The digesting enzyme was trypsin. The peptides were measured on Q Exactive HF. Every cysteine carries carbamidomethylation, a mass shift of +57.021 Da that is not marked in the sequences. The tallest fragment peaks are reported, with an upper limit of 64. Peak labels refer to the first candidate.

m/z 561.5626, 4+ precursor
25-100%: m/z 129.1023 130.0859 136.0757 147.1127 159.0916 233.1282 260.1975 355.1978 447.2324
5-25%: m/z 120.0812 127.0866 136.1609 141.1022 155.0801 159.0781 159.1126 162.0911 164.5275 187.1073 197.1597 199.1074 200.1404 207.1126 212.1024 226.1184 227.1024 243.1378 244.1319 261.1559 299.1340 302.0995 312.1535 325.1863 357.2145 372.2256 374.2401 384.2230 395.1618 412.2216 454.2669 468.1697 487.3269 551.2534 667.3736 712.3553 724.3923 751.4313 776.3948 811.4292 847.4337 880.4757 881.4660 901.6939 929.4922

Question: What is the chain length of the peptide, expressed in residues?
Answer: The peptide has 21 residues.

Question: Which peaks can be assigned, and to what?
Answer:
| m/z | ion |
|---|---|
| 147.1127 | y1 +K |
| 260.1975 | y2 +I |
| 374.2401 | y3 +N |
| 487.3269 | y4 +I |
| 751.4313 | y6 +TY |
| 880.4757 | y7 +E |
| 667.3736 | y11^2+ |
| 187.1073 | b2 +VS |
| 244.1319 | b3 +G |
| 811.4292 | b9 |
| 129.1023 | y1-18 |
| 130.0859 | y1-17 |
| 357.2145 | y3-17 |
| 226.1184 | b3-18 |
| 447.2324 | b10-17^2+ |
| 159.1126 | a2 |
| 212.1024 | int GPG |
| 299.1340 | int SGPG |
| 325.1863 | int GPGI |
| 355.1978 | int PEK |
| 454.2669 | int VPEK |
| 136.0757 | immonium Y |

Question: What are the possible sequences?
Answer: VSGPGIKDGVPEKVETYINIK
How sure: 99%

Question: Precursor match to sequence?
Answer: The error is +0.2 ppm, given a calculated m/z of 561.5625.